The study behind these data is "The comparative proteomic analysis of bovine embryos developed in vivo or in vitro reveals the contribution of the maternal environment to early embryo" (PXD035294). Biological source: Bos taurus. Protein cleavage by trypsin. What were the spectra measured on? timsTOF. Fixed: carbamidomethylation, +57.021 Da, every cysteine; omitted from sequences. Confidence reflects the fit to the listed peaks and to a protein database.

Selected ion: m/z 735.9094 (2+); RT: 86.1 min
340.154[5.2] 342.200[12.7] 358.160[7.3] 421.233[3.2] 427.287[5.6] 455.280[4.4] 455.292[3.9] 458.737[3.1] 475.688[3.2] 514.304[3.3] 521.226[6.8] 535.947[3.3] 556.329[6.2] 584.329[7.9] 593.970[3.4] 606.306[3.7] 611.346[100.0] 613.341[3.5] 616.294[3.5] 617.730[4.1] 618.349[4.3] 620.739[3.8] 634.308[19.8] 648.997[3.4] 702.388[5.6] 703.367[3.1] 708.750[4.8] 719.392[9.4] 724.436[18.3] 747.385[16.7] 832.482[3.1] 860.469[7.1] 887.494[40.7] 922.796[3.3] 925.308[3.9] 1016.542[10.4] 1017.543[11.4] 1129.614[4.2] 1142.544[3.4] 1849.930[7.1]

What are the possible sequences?
LLDLEYLPPELR
Certainty: 99%
Next best: none close

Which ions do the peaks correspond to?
{"y4": 514.30, "y5": 611.35, "y6": 724.44, "y7": 887.49, "y8": 1016.54, "y9": 1129.61, "b3": 342.20, "b4": 455.29, "b5": 584.33, "b6": 747.39, "b7": 860.47, "a4": 427.29, "a5": 556.33, "a6": 719.39, "a7": 832.48, "int(DLE)": 358.16, "y8 isotope": 1017.54}

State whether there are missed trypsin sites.
Missed cleavages: none.